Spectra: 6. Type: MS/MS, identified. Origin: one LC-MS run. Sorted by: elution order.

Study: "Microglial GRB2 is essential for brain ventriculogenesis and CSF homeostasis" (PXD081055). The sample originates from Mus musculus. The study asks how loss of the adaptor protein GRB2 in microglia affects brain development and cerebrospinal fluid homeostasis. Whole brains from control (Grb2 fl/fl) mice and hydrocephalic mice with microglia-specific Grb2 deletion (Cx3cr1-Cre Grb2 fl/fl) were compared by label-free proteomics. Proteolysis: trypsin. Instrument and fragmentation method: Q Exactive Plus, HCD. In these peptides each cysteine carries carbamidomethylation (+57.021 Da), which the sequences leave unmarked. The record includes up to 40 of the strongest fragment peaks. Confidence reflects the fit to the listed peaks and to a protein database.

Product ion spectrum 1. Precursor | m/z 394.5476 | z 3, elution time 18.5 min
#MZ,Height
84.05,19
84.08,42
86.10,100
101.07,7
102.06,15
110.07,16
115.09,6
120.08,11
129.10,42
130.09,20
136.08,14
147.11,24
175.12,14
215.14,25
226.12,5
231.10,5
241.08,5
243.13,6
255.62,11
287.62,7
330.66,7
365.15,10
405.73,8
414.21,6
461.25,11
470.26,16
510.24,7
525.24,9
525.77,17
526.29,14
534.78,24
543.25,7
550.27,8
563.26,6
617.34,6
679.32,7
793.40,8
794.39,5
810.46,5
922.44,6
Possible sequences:
- LEEQRPGPQK 90%
Calculated monoisotopic mass: 1180.6200 Da; Precursor error: +0.8 ppm; Matched intensity: 69%; Backbone bonds with an ion: 4 of 9; From protein: Rap1 GTPase-activating protein 2 (Rap1gap2, Q5SVL6); Location: 52-61; Measured neutral mass: 1180.621 Da
Interpreted peaks:
84.05 → imm(E-H2O)
84.08 → imm(K-NH3)
86.10 → imm(L/I)
101.07 → imm(Q)
102.06 → imm(E)
129.10 → y1-H2O
130.09 → y1-NH3
147.11 → y1
215.14 → a2
226.12 → int PQ
243.13 → b2
405.73 → y7++
414.21 → int EQR
461.25 → y8-H2O++
470.26 → y8++
525.77 → y9-H2O++
534.78 → y9++
543.25 → int EEQR
810.46 → y7

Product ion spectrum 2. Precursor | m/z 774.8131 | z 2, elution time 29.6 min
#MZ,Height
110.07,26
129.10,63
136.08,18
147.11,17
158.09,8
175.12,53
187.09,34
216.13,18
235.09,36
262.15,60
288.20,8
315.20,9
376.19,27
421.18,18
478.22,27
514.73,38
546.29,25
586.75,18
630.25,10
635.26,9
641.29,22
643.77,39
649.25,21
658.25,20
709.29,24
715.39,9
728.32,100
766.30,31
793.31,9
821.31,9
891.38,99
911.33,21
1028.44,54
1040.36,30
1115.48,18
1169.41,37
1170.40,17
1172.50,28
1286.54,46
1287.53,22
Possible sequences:
- MMNGSHYSYSESR 99%
Calculated monoisotopic mass: 1547.6133 Da; Precursor error: -1.1 ppm; Matched intensity: 68%; Backbone bonds with an ion: 11 of 12; From protein: Parkinson disease protein 7 homolog (Park7, Q99LX0); Location: 133-145; Measured neutral mass: 1547.612 Da
Interpreted peaks:
110.07 → imm(H)
136.08 → imm(Y)
158.09 → y1-NH3
175.12 → y1
235.09 → a2
262.15 → y2
478.22 → y4
514.73 → y8++
586.75 → y10++
630.25 → a6
635.26 → y11-NH3++
641.29 → y5
643.77 → y11++
658.25 → b6
709.29 → y12++
728.32 → y6
766.30 → precursor-NH3++
793.31 → a7
821.31 → b7
891.38 → y7
1028.44 → y8
1115.48 → y9
1172.50 → y10
1286.54 → y11

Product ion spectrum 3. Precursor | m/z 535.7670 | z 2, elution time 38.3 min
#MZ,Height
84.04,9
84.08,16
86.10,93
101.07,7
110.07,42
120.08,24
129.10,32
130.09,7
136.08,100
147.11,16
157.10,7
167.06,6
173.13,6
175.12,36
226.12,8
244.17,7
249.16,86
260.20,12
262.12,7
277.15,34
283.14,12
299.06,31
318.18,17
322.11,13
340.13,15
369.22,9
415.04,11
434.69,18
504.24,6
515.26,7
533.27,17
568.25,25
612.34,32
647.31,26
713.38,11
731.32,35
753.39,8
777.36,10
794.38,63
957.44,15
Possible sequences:
- LYFNSQGNK 99%
Calculated monoisotopic mass: 1069.5193 Da; Precursor error: +0.2 ppm; Matched intensity: 63%; Backbone bonds with an ion: 6 of 8; From protein: DmX-like protein 2 (Dmxl2, Q8BPN8); Location: 2808-2816; Measured neutral mass: 1069.519 Da
Interpreted peaks:
84.04 → imm(Q-NH3)
84.08 → imm(K-NH3)
86.10 → imm(L/I)
101.07 → imm(Q)
120.08 → imm(F)
129.10 → y1-H2O
130.09 → y1-NH3
136.08 → imm(Y)
147.11 → y1
249.16 → a2
262.12 → int FN
277.15 → b2
318.18 → y3
515.26 → y5-H2O
533.27 → y5
647.31 → y6
777.36 → y7-NH3
794.38 → y7
957.44 → y8

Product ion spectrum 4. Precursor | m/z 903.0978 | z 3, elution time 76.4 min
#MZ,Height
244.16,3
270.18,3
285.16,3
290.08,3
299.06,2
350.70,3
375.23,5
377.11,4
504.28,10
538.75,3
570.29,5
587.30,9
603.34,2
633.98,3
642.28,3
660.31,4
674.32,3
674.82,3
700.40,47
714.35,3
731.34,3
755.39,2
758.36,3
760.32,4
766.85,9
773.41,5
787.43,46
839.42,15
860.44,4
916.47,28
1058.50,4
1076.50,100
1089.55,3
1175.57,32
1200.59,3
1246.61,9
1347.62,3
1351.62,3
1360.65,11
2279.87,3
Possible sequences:
- SVKEDTLSTGAEENAVCESPVETVR 99%
Calculated monoisotopic mass: 2706.2654 Da; Precursor error: +2.3 ppm; Matched intensity: 85%; Backbone bonds with an ion: 14 of 24; From protein: Breast carcinoma-amplified sequence 1 homolog (Bcas1, Q80YN3); Location: 425-449; Measured neutral mass: 2706.272 Da
Interpreted peaks:
285.16 → int NAV
290.08 → int CE
350.70 → y6++
375.23 → y3
377.11 → int CES
504.28 → y4
538.75 → y9++
603.34 → y5
660.31 → b6
674.32 → b13++
674.82 → b13++ isotope
700.40 → y6
731.34 → b14++
755.39 → b7-H2O
766.85 → b15++
773.41 → b7
787.43 → y7
860.44 → b8
916.47 → y8
1058.50 → y9-H2O
1076.50 → y9
1089.55 → b11
1175.57 → y10
1246.61 → y11
1347.62 → b13
1360.65 → y12

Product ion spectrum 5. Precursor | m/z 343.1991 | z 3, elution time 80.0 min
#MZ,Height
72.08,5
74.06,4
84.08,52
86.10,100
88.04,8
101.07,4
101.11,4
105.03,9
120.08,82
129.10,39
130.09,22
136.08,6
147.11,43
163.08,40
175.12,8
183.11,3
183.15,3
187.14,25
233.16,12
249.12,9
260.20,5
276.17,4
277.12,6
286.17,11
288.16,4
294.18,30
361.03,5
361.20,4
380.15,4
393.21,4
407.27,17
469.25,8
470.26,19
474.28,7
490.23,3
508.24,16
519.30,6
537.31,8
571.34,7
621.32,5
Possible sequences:
- KTYDLLFK 99%
Calculated monoisotopic mass: 1026.5750 Da; Precursor error: +0.5 ppm; Matched intensity: 68%; Backbone bonds with an ion: 5 of 7; From protein: Ras-related protein Rab-10 (Rab10, P61027); Location: 4-11; Measured neutral mass: 1026.575 Da
Interpreted peaks:
74.06 → y1++
84.08 → imm(K-NH3)
86.10 → imm(L/I)
88.04 → imm(D)
101.11 → a1
120.08 → imm(F)
129.10 → y1-H2O
130.09 → y1-NH3
136.08 → imm(Y)
147.11 → y1
276.17 → y2-H2O
294.18 → y2
380.15 → int TYD
393.21 → b3
407.27 → y3
490.23 → b4-H2O
508.24 → b4
621.32 → b5

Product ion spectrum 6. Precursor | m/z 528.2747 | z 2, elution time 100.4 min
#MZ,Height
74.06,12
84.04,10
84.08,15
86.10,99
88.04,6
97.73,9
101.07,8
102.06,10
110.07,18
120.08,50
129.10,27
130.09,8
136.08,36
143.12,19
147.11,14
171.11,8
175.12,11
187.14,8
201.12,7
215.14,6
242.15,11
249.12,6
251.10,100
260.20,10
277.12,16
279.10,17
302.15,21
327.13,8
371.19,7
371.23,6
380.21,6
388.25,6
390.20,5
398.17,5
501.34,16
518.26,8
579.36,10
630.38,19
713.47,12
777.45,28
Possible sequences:
- DYFEIQIK 99%
Calculated monoisotopic mass: 1054.5335 Da; Precursor error: +1.3 ppm; Matched intensity: 78%; Backbone bonds with an ion: 6 of 7; From protein: E3 ubiquitin-protein ligase RNF14 (Rnf14, Q9JI90); Location: 250-257; Measured neutral mass: 1054.535 Da
Interpreted peaks:
84.04 → imm(E-H2O)
84.08 → imm(K-NH3)
86.10 → imm(L/I)
88.04 → a1
101.07 → imm(Q)
102.06 → imm(E)
120.08 → imm(F)
129.10 → y1-H2O
130.09 → y1-NH3
136.08 → imm(Y)
147.11 → y1
242.15 → int IQ
249.12 → int FE-CO
251.10 → a2
260.20 → y2
277.12 → int FE
279.10 → b2
371.19 → int EIQ
371.23 → y3-NH3
388.25 → y3
390.20 → int FEI
398.17 → a3
501.34 → y4
518.26 → int FEIQ
630.38 → y5
777.45 → y6